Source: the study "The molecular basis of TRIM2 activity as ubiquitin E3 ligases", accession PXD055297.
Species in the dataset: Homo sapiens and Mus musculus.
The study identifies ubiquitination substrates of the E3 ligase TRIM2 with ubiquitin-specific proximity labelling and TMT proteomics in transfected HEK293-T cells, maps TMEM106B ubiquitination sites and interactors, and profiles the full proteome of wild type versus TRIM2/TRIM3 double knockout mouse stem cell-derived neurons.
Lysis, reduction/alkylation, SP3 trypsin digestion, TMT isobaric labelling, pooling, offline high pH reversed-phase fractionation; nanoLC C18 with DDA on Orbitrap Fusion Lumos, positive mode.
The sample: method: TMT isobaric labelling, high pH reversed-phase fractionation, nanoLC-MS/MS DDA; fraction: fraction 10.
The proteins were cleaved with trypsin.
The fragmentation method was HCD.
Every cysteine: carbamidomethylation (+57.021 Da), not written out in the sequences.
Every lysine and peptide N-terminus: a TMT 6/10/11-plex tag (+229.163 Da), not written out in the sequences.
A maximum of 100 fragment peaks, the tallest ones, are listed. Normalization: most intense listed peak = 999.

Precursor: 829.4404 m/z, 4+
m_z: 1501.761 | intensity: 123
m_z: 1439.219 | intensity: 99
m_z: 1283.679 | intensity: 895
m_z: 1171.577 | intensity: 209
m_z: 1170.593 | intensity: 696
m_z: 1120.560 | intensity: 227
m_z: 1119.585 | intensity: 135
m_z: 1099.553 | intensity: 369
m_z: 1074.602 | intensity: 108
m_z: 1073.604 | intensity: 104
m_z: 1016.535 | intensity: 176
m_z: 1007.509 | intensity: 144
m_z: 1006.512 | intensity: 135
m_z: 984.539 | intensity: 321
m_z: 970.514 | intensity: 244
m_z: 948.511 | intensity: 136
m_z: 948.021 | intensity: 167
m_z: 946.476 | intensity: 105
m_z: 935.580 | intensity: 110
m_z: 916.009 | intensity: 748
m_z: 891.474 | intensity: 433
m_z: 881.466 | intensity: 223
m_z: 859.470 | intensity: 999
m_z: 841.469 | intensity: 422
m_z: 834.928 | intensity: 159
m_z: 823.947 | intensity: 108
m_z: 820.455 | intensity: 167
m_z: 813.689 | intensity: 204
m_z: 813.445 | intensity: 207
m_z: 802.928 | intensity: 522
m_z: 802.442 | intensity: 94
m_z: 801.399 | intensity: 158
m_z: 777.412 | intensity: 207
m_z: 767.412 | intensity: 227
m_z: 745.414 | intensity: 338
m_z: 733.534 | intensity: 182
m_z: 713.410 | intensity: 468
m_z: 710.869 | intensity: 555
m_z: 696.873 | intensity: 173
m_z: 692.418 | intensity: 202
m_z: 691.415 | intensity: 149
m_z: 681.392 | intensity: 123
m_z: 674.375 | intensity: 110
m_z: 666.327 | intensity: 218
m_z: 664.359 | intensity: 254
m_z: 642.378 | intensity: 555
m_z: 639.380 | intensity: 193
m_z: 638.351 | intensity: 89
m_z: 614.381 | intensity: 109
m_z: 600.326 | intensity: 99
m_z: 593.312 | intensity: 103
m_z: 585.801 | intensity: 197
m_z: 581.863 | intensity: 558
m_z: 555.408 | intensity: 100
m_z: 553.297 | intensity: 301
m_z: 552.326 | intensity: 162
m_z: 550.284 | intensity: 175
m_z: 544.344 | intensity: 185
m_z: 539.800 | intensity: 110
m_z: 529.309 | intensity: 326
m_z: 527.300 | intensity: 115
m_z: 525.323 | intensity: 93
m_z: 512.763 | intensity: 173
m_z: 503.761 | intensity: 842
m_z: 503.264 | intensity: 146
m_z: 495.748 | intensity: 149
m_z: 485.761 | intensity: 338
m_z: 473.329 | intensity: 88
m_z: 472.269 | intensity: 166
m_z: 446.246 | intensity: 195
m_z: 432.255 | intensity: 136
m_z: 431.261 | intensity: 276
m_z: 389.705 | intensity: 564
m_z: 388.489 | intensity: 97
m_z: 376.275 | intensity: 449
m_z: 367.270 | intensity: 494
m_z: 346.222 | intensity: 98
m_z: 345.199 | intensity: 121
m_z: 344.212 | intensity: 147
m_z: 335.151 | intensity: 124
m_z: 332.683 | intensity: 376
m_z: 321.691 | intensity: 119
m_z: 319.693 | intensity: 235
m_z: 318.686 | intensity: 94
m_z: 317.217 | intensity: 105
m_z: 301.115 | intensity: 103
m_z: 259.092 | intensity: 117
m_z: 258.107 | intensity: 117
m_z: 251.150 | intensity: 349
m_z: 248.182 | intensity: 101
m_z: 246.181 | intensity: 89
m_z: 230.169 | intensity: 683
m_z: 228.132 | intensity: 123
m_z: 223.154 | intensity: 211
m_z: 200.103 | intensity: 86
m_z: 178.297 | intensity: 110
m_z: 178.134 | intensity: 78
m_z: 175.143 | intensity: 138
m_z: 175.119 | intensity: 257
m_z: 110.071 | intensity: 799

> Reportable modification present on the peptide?
Modified: yes (oxidation on M16).

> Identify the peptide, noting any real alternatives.
NQGIAQEEALHLIDEM(ox)DLNSDKK - almost certain

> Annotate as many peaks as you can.
110.071 imm. H; 230.169 whole tag; 344.212 b1; 367.270 y2++; 376.275 y1; 472.269 b2; 525.323 y5++; 581.863 y6++; 614.381 a4; 639.380 y7++; 642.378 b4; 710.869 b11++; 713.410 b5; 733.534 y2; 745.414 y9-CH4SO++; 767.412 b12++; 777.412 y9++; 802.928 y10-CH4SO++; 813.445 prec-CH4SO++++; 813.689 prec-CH4SO++++ iso1; 823.947 b13++; 834.928 y10++; 841.469 b6; 859.470 y11-CH4SO++; 881.466 b14++; 891.474 y11++; 916.009 y12-CH4SO++; 935.580 y4; 948.021 y12++; 948.511 y21+++; 970.514 b7; 984.539 y13-CH4SO++; 1016.535 y13++; 1099.553 b8; 1170.593 b9; 1283.679 b10

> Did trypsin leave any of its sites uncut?
1 altogether: after K22.

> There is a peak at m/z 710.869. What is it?
m/z 710.869 is identified as b11++, representing the first 11 residues (NQGIAQEEALH), charge 2+.